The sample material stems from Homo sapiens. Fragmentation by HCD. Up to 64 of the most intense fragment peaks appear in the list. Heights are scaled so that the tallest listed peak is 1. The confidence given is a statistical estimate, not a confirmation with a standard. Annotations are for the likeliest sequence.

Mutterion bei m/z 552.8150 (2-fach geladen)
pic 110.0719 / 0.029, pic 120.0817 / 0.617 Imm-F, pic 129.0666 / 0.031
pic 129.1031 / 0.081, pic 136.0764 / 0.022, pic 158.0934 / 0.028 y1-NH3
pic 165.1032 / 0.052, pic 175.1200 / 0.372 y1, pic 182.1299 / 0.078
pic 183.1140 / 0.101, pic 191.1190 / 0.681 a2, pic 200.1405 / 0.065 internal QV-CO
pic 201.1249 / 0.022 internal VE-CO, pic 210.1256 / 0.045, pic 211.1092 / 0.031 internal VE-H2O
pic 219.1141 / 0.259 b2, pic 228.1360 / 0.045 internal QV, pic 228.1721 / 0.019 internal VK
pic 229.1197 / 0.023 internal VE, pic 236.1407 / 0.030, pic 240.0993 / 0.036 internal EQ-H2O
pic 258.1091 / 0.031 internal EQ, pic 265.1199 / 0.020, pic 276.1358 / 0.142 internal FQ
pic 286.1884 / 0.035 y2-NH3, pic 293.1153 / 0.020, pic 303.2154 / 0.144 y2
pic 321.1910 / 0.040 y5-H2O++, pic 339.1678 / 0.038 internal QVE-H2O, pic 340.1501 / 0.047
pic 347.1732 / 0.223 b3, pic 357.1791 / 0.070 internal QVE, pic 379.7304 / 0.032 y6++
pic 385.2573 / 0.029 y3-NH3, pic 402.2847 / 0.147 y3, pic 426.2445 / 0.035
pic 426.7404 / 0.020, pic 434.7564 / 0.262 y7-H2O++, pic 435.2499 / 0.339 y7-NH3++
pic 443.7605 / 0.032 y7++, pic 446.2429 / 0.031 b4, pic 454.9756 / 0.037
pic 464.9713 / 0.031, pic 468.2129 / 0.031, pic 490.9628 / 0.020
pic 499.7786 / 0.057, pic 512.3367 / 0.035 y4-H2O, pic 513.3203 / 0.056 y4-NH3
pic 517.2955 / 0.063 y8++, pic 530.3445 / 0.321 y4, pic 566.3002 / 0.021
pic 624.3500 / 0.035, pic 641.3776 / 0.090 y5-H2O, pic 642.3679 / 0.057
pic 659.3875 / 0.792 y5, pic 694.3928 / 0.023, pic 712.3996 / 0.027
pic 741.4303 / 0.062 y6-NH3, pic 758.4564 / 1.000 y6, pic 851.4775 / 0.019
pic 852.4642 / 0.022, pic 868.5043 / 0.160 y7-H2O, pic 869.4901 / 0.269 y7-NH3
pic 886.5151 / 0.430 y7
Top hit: AFQVEQVKR, 99%
Calculated mass: 1103.6087 Da
Backbone bonds with an ion: 8 of 8
From protein: Huntingtin-interacting protein 1-related protein (HIP1R, O75146)
Observed mass: 1103.615 Da